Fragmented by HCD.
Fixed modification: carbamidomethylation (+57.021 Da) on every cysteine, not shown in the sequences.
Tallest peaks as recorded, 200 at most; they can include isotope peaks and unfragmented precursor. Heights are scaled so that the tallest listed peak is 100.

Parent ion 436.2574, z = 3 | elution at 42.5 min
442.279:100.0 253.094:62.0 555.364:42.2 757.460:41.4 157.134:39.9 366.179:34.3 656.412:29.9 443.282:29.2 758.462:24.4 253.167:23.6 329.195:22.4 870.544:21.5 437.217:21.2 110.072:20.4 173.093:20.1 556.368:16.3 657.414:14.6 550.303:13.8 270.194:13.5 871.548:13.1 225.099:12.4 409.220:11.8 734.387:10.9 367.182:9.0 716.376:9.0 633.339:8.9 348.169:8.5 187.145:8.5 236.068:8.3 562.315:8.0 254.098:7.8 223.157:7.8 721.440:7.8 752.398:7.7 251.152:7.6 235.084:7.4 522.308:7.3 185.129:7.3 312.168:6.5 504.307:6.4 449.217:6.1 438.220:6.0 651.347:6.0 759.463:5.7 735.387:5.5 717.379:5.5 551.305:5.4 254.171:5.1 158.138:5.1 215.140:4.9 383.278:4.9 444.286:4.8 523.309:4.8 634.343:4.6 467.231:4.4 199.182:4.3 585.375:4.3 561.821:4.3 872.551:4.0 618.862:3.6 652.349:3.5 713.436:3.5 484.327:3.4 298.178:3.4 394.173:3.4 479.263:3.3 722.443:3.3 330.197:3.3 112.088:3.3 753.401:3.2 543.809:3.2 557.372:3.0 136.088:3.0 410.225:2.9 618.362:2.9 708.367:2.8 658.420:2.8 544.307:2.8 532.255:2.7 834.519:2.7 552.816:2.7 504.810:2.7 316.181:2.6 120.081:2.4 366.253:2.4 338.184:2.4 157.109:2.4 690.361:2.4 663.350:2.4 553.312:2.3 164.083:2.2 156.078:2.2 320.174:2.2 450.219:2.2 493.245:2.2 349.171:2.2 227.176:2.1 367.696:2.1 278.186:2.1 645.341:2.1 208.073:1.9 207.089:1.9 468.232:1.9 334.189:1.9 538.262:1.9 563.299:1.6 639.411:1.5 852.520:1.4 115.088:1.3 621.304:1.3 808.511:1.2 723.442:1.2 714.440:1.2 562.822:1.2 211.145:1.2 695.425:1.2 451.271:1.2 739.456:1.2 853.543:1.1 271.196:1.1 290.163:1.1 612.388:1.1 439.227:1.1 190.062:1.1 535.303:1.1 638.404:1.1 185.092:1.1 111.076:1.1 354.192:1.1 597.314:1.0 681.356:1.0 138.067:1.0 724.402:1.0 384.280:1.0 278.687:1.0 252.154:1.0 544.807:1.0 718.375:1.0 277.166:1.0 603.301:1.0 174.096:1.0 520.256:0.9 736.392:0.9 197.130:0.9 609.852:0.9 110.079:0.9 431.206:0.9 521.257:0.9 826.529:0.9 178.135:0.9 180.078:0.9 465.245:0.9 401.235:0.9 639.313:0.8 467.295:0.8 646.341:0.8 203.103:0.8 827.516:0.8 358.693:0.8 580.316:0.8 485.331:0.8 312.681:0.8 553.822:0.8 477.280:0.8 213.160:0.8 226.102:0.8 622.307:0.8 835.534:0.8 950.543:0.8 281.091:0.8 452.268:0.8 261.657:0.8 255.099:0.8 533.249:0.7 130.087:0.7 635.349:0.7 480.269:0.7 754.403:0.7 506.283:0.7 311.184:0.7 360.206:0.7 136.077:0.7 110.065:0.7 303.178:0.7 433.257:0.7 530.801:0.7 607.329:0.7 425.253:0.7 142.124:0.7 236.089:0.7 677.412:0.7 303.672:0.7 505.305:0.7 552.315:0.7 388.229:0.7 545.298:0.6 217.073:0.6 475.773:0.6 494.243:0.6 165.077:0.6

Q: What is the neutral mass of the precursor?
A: 1305.750 Da [(m/z − 1.00728) × 3].

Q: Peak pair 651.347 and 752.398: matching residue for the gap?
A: They sit 101.051 apart, and that matches threonine (T) (residue mass 101.048).

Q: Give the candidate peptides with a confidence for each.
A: ALDHITTLLRPG [0.99]

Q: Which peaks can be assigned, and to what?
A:
110.072: immonium H
111.076: immonium H 13C
112.088: immonium R-NH3
157.134: a2+
158.138: a2+ 13C
173.093: y2+
174.096: y2+ 13C
185.092: internal TT-H2O
185.129: b2+
187.145: internal IT-CO
197.130: internal IT-H2O
199.182: internal LL-CO
203.103: internal TT
215.140: internal IT
223.157: internal HI-CO
225.099: internal DH-CO
226.102: internal DH-CO 13C
227.176: internal LL
251.152: internal HI
252.154: internal HI 13C
253.094: internal DH
254.098: internal DH 13C
255.099: internal DH 13C2
270.194: internal LR
271.196: internal LR 13C
278.186: y5++
278.687: y5++ 13C
311.184: y3-H2O+
312.168: y3-NH3+
329.195: y3+
330.197: y3+ 13C
366.179: internal LDH
367.182: internal LDH 13C
367.696: b7-H2O++
383.278: internal LLR
384.280: internal LLR 13C
425.253: y4-NH3+
442.279: y4+
443.282: y4+ 13C
444.286: y4+ 13C2
479.263: internal LDHI
480.269: internal LDHI 13C
484.327: internal TLLR
485.331: internal TLLR 13C
504.307: y9++
504.810: y9++ 13C
522.308: a5+
523.309: a5+ 13C
550.303: b5+
551.305: b5+ 13C
552.816: y10-H2O++
553.312: y10-H2O++ 13C
555.364: y5+
556.368: y5+ 13C
557.372: y5+ 13C2
561.821: y10++
609.852: y11-NH3++
618.362: y11++
618.862: y11++ 13C
633.339: b6-H2O+
634.343: b6-H2O+ 13C
635.349: b6-H2O+ 13C2
638.404: y6-H2O+
651.347: b6+
652.349: b6+ 13C
656.412: y6+
657.414: y6+ 13C
658.420: y6+ 13C2
724.402: a7+
734.387: b7-H2O+
735.387: b7-H2O+ 13C
736.392: b7-H2O+ 13C2
739.456: y7-H2O+
752.398: b7+
753.401: b7+ 13C
754.403: b7+ 13C2
757.460: y7+
758.462: y7+ 13C
759.463: y7+ 13C2
870.544: y8+
871.548: y8+ 13C
872.551: y8+ 13C2

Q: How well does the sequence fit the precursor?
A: The theoretical m/z is 436.2541, which gives an error of +7.6 ppm.

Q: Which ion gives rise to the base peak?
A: At m/z 442.279 the ion is y4+, which denotes the last 4 residues (LRPG), charge 1+.